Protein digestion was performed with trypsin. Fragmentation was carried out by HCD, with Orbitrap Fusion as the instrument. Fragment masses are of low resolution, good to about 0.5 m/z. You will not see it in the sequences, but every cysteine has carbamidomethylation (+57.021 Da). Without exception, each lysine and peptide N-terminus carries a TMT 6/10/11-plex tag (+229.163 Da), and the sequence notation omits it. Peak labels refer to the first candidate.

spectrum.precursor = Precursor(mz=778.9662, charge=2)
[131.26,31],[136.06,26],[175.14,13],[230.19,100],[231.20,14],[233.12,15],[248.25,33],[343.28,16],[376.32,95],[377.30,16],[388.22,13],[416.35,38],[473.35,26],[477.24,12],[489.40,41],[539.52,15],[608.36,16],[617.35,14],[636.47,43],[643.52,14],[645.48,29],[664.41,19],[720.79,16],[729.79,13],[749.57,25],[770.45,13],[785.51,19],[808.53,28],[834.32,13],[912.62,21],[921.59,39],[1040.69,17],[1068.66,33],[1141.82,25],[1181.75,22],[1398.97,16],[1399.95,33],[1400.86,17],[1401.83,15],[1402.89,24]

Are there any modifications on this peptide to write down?
No, nothing to report.

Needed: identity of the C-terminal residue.
Lysine, i.e. K.

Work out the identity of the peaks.
imm Y at 136.06, y1 at 376.32, y1 M+1 at 377.30, a1 at 388.22, b1 at 416.35, y2 or a2 at 489.40, a3 at 617.35, y3 at 636.47, b3 at 645.48, y4 at 749.57, b4 at 808.53, y5 at 912.62, b5 at 921.59, y6 at 1040.69, b6 at 1068.66, y7 at 1141.82, b7 at 1181.75

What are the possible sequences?
WTQYLFIK
ID confidence: 0.99

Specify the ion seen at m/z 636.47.
The signal at m/z 636.47 corresponds to y3, namely the last 3 residues (FIK), charge 1+.

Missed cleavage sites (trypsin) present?
There are none.

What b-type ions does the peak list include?
b1, b3, b4, b5, b6 and b7.